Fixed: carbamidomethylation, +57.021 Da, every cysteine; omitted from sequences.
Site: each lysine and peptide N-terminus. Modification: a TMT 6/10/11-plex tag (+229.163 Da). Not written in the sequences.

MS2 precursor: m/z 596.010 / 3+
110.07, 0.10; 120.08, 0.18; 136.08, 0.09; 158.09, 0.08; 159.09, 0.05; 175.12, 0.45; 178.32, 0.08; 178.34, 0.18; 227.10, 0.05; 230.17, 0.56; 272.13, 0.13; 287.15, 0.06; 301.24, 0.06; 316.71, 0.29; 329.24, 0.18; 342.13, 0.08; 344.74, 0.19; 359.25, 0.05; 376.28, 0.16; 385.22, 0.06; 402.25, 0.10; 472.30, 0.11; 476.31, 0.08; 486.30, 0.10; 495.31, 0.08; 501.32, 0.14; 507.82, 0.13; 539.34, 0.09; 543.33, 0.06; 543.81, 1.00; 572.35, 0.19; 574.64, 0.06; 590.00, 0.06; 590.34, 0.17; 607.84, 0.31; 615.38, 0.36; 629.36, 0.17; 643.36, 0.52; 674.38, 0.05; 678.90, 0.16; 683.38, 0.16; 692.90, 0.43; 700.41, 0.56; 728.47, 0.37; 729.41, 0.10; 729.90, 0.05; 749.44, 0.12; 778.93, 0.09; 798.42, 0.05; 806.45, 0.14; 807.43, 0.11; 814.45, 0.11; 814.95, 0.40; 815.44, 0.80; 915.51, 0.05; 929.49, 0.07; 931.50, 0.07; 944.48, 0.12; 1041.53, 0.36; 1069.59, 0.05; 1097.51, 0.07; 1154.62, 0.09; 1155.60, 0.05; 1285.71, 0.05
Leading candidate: VFRLPEDQAVINR
Confidence: confident, 99%
Intensity explained: 72%
Bonds covered: 12 of 12
Source protein: Dihydroorotate dehydrogenase (quinone), mitochondrial (DHODH, Q02127)
Position in protein: 133-145
Residues whose order the peaks leave open: none
Peak identities: immonium F 120.08 | y1-NH3 158.09 | y1 175.12 | int(PE) 227.10 | whole tag 230.17 | y2-NH3 272.13 | a1 301.24 | b3++ 316.71 | b1 329.24 | int(PED) 342.13 | y3-NH3 385.22 | y3 402.25 | b2 476.31 | b6++ 486.30 | y4 501.32 | b7++ 543.81 | y5 572.35 | p-H2O+++ 590.00 | p-NH3+++ 590.34 | b8++ 607.84 | b3-NH3 615.38 | b9++ 643.36 | y6-NH3 683.38 | b10++ 692.90 | y6 700.41 | b4-NH3 728.47 | b11++ 749.44 | y7-NH3 798.42 | y7 815.44 | y8 944.48 | y9 1041.53 | b7-NH3 1069.59 | y10 1154.62 | b9 1285.71

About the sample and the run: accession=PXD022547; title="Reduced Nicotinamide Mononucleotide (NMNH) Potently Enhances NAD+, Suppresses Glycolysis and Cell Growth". The sample was prepared from Homo sapiens. The sample: material: cultured cells. enzyme=trypsin. The fragmentation method was HCD, and the measurements were made on Orbitrap Fusion Lumos.